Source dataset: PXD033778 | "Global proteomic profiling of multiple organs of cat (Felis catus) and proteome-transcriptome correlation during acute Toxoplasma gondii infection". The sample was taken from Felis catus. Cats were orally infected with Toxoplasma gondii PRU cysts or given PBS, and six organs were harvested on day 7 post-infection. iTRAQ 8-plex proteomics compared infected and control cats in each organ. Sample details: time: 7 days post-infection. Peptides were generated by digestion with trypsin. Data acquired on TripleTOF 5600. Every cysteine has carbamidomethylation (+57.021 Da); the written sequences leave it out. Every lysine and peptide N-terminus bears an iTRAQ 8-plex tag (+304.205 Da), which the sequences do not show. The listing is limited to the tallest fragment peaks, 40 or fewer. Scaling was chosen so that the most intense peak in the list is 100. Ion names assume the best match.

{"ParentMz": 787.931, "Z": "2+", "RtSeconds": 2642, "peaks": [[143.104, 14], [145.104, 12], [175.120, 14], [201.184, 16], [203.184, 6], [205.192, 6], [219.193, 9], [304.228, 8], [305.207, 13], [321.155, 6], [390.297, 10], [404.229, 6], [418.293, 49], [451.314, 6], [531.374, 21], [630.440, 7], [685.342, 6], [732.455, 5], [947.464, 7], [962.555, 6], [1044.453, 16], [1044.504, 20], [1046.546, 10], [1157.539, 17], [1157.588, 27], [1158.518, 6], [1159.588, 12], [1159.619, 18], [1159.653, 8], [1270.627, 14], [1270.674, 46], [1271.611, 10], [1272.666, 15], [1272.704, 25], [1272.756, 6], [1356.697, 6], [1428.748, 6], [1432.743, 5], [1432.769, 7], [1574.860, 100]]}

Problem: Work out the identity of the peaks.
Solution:
1574.86	precursor
418.29	b_1
1157.59	y_9
531.37	b_2
1044.50	y_8
175.12	y_1
390.30	a_1
321.16	y_2-NH3
962.56	b_6
732.46	b_4

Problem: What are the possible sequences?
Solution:
  LLSNMVFQYR: firm, 99%

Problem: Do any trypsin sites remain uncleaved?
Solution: Zero missed sites.

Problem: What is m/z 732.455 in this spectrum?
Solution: m/z 732.455, ion b_4, the first 4 residues (LLSN), charge 1+.

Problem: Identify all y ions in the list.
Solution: y1, y8 and y9.